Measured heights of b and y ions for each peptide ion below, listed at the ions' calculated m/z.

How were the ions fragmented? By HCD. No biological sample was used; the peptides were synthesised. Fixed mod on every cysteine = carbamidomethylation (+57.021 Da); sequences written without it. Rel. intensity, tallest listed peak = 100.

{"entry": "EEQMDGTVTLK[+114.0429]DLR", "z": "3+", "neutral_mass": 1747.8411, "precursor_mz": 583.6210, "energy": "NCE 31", "peak_list": {"175.119": [17, "y1"], "259.092": [10, "b2"], "288.203": [66, "y2"], "323.188": [9, "y4++"], "379.730": [17, "y5++"], "403.230": [30, "y3"], "430.253": [32, "y6++"], "479.788": [11, "y7++"], "530.311": [2, "y8++"], "558.822": [12, "y9++"], "616.336": [16, "y10++"], "645.368": [68, "y4"], "681.856": [15, "y11++"], "745.885": [5, "y12++"], "758.452": [43, "y5"], "791.288": [5, "b7"], "859.500": [100, "y6"], "958.568": [25, "y7"], "1059.616": [4, "y8"], "1116.637": [6, "y9"], "1231.664": [9, "y10"]}}

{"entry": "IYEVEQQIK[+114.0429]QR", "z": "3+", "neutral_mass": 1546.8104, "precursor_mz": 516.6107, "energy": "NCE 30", "peak_list": {"175.119": [22, "y1"], "277.155": [26, "b2"], "303.178": [40, "y2"], "406.197": [16, "b3"], "457.762": [7, "y6++"], "505.266": [12, "b4"], "545.315": [100, "y3"], "571.817": [10, "y8++"], "636.339": [9, "y9++"], "658.399": [70, "y4"], "717.870": [20, "y10++"], "786.458": [51, "y5"], "914.517": [32, "y6"], "1043.559": [31, "y7"], "1142.628": [15, "y8"]}}

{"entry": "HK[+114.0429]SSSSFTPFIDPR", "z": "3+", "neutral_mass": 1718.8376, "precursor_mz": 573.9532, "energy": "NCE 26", "peak_list": {"175.119": [2, "y1"], "272.172": [100, "y2"], "364.670": [2, "b6++"], "372.706": [29, "y6++"], "380.204": [4, "b2"], "387.199": [2, "y3"], "423.229": [5, "y7++"], "438.204": [6, "b7++"], "467.236": [1, "b3"], "488.728": [22, "b8++"], "500.283": [6, "y4"], "537.254": [5, "b9++"], "554.268": [3, "b4"], "610.788": [4, "b10++"], "641.300": [3, "b5"], "647.351": [10, "y5"], "667.330": [3, "b11++"], "724.844": [2, "b12++"], "728.332": [8, "b6"], "744.404": [87, "y6"], "845.452": [7, "y7"], "875.401": [17, "b7"], "976.448": [35, "b8"]}}

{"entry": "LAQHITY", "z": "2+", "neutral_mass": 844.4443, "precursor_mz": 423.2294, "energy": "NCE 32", "peak_list": {"182.081": [84, "y1"], "185.128": [31, "b2"], "225.627": [2, "b4++"], "283.129": [30, "y2"], "313.187": [10, "b3"], "332.692": [1, "b6++"], "450.246": [100, "b4"], "533.272": [40, "y4"], "563.330": [20, "b5"], "661.330": [5, "y5"], "664.378": [9, "b6"], "732.367": [27, "y6"]}}

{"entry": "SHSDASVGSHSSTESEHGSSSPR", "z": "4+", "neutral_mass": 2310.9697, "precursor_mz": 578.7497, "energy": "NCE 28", "peak_list": {"225.098": [69, "b2"], "312.130": [8, "b3"], "364.178": [27, "y7++"], "472.215": [8, "y9++"], "483.207": [8, "b10++"], "495.550": [15, "y14+++"], "526.723": [8, "b11++"], "533.268": [8, "y5"], "543.568": [8, "y16+++"], "570.239": [27, "b12++"], "574.903": [8, "b17+++"], "590.289": [38, "y6"], "593.910": [4, "b18+++"], "605.602": [8, "y18+++"], "629.281": [19, "y19+++"], "630.776": [15, "y12++"], "667.623": [12, "y20+++"], "674.292": [42, "y13++"], "685.284": [8, "b14++"], "696.634": [100, "y21+++"], "727.348": [8, "y7"], "742.822": [8, "y14++"], "786.338": [8, "y15++"], "793.322": [8, "b16++"], "814.848": [19, "y16++"], "828.348": [8, "b9"], "864.383": [8, "y17++"]}}

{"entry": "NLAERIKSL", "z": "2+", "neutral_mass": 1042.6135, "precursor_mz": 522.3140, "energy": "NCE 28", "peak_list": {"132.102": [22, "y1"], "219.134": [37, "y2"], "228.134": [31, "b2"], "299.171": [8, "b3"], "347.229": [5, "y3"], "408.751": [10, "y7++"], "413.251": [10, "b7++"], "456.767": [30, "b8++"], "465.293": [15, "y8++"], "584.315": [4, "b5"], "697.399": [12, "b6"], "745.457": [26, "y6"], "816.494": [100, "y7"], "825.494": [33, "b7"], "912.526": [6, "b8"]}}

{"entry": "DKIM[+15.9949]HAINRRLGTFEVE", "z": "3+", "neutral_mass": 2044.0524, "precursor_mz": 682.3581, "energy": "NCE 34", "peak_list": {"148.060": [100, "y1"], "244.129": [44, "b2"], "247.129": [28, "y2"], "357.213": [20, "b3"], "504.249": [4, "b4"], "626.341": [4, "b10++"], "667.365": [6, "y11++"], "702.883": [18, "y12++"], "771.413": [56, "y13++"], "835.451": [5, "b14++"], "844.930": [37, "y14++"], "899.973": [56, "b15++"], "901.473": [32, "y15++"], "949.507": [5, "b16++"], "950.494": [9, "y8"]}}

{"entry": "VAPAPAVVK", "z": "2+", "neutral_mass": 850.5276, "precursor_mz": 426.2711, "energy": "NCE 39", "peak_list": {"147.113": [23, "y1"], "171.113": [22, "b2"], "246.181": [27, "y2"], "257.173": [18, "y5++"], "268.166": [100, "b3"], "339.203": [12, "b4"], "341.218": [11, "y7++"], "345.250": [17, "y3"], "416.287": [11, "y4"], "436.255": [25, "b5"], "513.340": [85, "y5"], "584.377": [25, "y6"], "681.429": [15, "y7"]}}

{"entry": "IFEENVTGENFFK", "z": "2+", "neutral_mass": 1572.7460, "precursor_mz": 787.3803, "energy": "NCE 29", "peak_list": {"147.113": [17, "y1"], "261.160": [46, "b2"], "294.181": [13, "y2"], "390.202": [16, "b3"], "441.250": [9, "y3"], "519.245": [10, "b4"], "555.293": [16, "y4"], "633.288": [5, "b5"], "684.335": [7, "y5"], "732.356": [19, "b6"], "741.357": [38, "y6"], "842.404": [100, "y7"], "941.473": [21, "y8"], "1055.516": [34, "y9"], "1184.558": [31, "y10"], "1313.601": [45, "y11"], "1460.669": [12, "y12"]}}

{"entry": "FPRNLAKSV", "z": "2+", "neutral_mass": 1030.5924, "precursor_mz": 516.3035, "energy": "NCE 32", "peak_list": {"118.086": [7, "y1"], "205.118": [33, "y2"], "314.682": [3, "b5++"], "316.192": [2, "y6++"], "333.213": [10, "y3"], "401.230": [3, "b3"], "404.250": [2, "y4"], "414.248": [17, "b7++"], "442.769": [9, "y8++"], "457.764": [58, "b8++"], "515.273": [6, "b4"], "628.357": [20, "b5"], "699.394": [100, "b6"], "787.478": [2, "y7"], "827.489": [54, "b7"], "884.531": [5, "y8"], "914.521": [2, "b8"]}}

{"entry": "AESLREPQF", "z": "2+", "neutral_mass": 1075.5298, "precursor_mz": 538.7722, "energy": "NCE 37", "peak_list": {"166.086": [30, "y1"], "201.087": [42, "b2"], "288.119": [8, "b3"], "294.145": [3, "y2"], "391.198": [13, "y3"], "392.203": [3, "b7++"], "557.304": [13, "b5"], "676.341": [17, "y5"], "686.347": [23, "b6"], "783.400": [7, "b7"], "789.425": [12, "y6"], "876.457": [100, "y7"], "911.458": [14, "b8"], "1005.500": [4, "y8"]}}